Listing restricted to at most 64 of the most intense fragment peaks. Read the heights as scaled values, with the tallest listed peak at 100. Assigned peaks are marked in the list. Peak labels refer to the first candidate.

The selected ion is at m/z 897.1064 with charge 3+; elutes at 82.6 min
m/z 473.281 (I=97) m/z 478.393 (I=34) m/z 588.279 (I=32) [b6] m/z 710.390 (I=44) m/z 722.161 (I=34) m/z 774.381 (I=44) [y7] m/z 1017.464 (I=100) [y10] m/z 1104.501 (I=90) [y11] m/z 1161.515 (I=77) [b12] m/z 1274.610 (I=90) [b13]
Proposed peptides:
1) NMITGAAQMDGAILVVSGADGPM[+15.9949]PQTK (0.60)

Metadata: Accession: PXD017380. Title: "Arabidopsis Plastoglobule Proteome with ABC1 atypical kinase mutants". Sample: Arabidopsis thaliana. Sample conditions: strain: Col-0; time: 2.5 weeks growth; medium: soil, 16 hour photoperiod. Protein digestion was performed with trypsin. Source instrument: Q Exactive.